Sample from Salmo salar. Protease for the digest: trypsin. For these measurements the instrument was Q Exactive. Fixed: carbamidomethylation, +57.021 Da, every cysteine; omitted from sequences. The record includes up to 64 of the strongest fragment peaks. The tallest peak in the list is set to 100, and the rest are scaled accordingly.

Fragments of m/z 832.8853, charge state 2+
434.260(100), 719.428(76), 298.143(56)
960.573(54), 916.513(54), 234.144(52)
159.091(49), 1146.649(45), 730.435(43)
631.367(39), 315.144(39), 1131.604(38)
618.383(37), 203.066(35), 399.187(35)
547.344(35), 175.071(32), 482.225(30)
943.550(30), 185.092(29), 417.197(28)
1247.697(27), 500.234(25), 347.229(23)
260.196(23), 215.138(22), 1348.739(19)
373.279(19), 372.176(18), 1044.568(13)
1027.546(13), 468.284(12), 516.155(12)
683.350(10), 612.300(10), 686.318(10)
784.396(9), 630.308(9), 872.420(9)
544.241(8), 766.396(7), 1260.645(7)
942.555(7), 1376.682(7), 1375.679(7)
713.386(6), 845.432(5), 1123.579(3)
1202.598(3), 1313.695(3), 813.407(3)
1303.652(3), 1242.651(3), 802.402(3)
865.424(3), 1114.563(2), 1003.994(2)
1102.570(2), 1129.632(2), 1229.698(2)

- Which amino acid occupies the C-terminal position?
  K, lysine.

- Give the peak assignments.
  260.196 [y2 +LK]; 373.279 [y3 +L]; 631.367 [y5 +EE]; 730.435 [y6 +V]; 916.513 [y7 +W]; 1044.568 [y8 +Q]; 1131.604 [y9 +S]; 1260.645 [y10 +E]; 1375.679 [y11 +D]; 175.071 [b2 +SS]; 1027.546 [y8-NH3]; 1114.563 [y9-NH3]; 1242.651 [y10-H2O]; 516.155 [b5-H2O]; 372.176 [EEL internal]; 544.241 [WVEE internal]; 159.091 [immonium W]; 1376.682 [y11 iso1]

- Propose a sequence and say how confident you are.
  SSDDESQWVEELLK
Reliability: 99%
Further peaks fit a co-eluting peptide: DSITTWQITAISLSK (2+, m/z 832.45): 203.066 [b2]; 234.144 [y2]; 347.229 [y3]; 417.197 [b4]; 434.260 [y4]; 547.344 [y5]; 618.383 [y6]; 719.428 [y7]; 960.573 [y9]; 1146.649 [y10]; 1247.697 [y11]; 1348.739 [y12]